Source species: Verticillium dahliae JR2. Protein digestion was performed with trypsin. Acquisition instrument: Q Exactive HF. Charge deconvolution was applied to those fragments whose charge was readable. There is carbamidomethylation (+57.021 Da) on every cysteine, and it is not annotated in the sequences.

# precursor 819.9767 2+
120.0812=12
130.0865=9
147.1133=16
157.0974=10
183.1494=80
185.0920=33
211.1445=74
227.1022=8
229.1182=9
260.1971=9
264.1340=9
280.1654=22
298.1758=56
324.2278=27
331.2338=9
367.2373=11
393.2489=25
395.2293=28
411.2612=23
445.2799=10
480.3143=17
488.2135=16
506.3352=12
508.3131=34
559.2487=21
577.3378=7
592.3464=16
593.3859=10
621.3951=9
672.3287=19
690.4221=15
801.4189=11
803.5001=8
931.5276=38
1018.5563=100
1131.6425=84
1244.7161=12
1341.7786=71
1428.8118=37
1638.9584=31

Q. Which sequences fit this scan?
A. LPSPILSIPEFNAIK
How sure: confident

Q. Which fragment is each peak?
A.
* 120.0812 = imm F
* 130.0865 = y1-NH3
* 147.1133 = y1
* 157.0974 = int. PS-CO
* 183.1494 = a2
* 185.0920 = int. PS
* 211.1445 = b2
* 227.1022 = int. PE
* 260.1971 = y2
* 280.1654 = b3-H2O
* 298.1758 = b3
* 324.2278 = int. PIL
* 331.2338 = y3
* 367.2373 = a4
* 395.2293 = b4
* 411.2612 = int. SPIL
* 445.2799 = y4
* 488.2135 = int. PEFN
* 508.3131 = b5
* 559.2487 = int. PEFNA
* 592.3464 = y5
* 621.3951 = b6
* 690.4221 = b7-H2O
* 801.4189 = y7-NH3
* 803.5001 = b8-H2O
* 931.5276 = y8
* 1018.5563 = y9
* 1131.6425 = y10
* 1244.7161 = y11
* 1341.7786 = y12
* 1428.8118 = y13
* 1638.9584 = precursor

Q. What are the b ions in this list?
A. b2, b3, b4, b5 and b6.

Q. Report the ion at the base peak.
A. For m/z 1018.5563, the assignment is y9: the last 9 residues (SIPEFNAIK), charge 1+.

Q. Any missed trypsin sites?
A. It has none.

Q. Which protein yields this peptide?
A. Glutamate synthase [NADH] (VDGE_06784, A0A444S7W0), residues 616 to 630; number of other genes with the same peptide: 1.